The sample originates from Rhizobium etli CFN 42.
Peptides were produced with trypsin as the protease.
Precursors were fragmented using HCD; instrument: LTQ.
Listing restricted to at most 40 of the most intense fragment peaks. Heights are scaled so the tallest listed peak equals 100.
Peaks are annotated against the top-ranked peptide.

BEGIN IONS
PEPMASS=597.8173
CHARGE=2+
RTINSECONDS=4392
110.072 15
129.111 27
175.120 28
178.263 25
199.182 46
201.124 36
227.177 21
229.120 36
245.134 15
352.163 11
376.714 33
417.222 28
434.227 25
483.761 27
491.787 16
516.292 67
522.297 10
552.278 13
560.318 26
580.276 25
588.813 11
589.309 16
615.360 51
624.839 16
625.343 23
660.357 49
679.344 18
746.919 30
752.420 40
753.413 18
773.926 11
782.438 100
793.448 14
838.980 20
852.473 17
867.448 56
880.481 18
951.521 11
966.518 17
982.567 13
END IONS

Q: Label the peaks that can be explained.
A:
175.12 y1 +R
417.22 y4 +GNA
516.29 y5 +V
615.36 y6 +V
752.42 y7 +H
376.71 y7(2+)
867.45 y8 +D
434.23 y8(2+)
966.52 y9 +V
483.76 y9(2+)
229.12 b2 +DL
580.28 b5 +VDH
679.34 b6 +V
201.12 a2
552.28 a5
588.81 p-18(2+)
589.31 p-17(2+)
352.16 int(VDH)
110.07 immonium H

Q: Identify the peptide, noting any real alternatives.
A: DLVDHVVGNAR - 0.99

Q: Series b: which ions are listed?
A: b2, b5 and b6.

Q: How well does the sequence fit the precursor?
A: Calculated m/z 597.8149 implies an error of +4.0 ppm.

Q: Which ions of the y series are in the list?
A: y1, y4, y5, y6, y7, y8 and y9.

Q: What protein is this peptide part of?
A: UvrABC system protein C (uvrC, Q2KA54), residues 399 to 409.